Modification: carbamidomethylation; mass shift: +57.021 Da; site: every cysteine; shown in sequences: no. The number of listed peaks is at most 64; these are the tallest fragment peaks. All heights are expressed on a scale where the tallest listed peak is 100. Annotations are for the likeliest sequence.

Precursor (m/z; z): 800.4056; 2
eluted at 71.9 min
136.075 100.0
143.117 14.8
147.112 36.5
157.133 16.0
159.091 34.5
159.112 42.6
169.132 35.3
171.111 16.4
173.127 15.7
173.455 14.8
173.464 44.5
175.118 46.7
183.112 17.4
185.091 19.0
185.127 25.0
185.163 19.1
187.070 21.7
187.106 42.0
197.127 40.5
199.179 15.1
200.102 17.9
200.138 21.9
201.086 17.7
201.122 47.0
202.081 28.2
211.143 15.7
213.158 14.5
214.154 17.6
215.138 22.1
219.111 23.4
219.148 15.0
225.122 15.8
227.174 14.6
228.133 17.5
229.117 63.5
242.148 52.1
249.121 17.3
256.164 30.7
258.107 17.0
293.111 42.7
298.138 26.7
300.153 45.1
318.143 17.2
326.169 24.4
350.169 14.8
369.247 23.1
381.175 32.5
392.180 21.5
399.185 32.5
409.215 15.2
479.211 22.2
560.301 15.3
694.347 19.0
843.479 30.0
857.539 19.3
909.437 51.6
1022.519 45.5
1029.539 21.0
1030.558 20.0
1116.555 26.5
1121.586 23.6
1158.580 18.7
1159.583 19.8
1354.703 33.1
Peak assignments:
y(1)+: 175.118
y(3)+: 409.215
y(6)+: 694.347
y(8)+: 909.437
y(9)+: 1022.519
y(10)+: 1121.586
b(2)+: 187.106
b(3)+: 350.169
b(4)+: 479.211
a(2)+: 159.112
int(VYE): 392.180
immonium Y: 136.075
Call: SVYEVISQGVESFR
Confidence in the match: confident
Modifications: none
Formula: C71H110N18O24
Monoisotopic mass: 1598.7940 Da
Error: +1.6 ppm
Bonds covered: 8 of 13
Observed mass: 1598.797 Da

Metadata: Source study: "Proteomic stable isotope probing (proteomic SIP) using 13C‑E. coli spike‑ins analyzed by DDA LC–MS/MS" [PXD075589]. Sample conditions: organism: mouse gut microbiome with Escherichia coli spike-in; material: feces peptides spiked with E. coli peptides; treatment: 13C-labeled E. coli peptide spike-in; dose: 50 atom% 13C. Protease used: trypsin. Fragmentation was carried out by HCD, with Orbitrap Fusion as the instrument.